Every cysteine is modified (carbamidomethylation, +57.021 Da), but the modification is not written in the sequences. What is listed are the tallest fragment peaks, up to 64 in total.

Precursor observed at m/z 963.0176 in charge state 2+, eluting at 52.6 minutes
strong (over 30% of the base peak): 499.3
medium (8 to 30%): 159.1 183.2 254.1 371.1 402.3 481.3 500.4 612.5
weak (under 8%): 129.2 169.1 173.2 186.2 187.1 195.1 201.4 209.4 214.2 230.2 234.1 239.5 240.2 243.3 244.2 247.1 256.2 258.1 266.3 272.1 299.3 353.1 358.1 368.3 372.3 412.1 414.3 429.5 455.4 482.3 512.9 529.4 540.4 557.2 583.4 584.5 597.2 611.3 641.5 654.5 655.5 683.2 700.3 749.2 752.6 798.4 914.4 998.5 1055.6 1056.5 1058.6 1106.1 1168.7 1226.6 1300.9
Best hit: VTAWGNAGIGSIWLPPASK
ID confidence: near certain
Also possible: n/a
Mods: none; Monoisotopic mass: 1924.0207 Da; Intensity explained: 58%; Backbone bonds with an ion: 9 of 18; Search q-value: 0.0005; Neutral mass: 1924.021 Da
Ion assignments:
- y1-H2O, 129.2
- imm W, 159.1
- a2, 173.2
- b2-H2O, 183.2
- y2, 234.1
- a3, 244.2
- b3-H2O, 254.1
- b3, 272.1
- y4, 402.3
- y5-H2O, 481.3
- y5, 499.3
- y5+i, 500.4
- b6-H2O, 611.3
- y6, 612.5
- b7, 700.3
- y7, 798.4
- y10, 1055.6
- y10+i, 1056.5
- y11, 1168.7

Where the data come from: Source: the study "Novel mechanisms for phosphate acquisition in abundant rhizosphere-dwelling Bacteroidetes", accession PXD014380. The sample under study is from Flavobacterium sp. 316. Conditions of this sample: strain: DSM2064 (UW101); treatment: phosphate replete; dose: 1.4 mM KH2PO4; medium: Minimal A medium with glucose. Peptides were produced with trypsin as the protease. Mass spectrometer: Orbitrap Fusion ETD. Fragment tolerance: 0.5 m/z.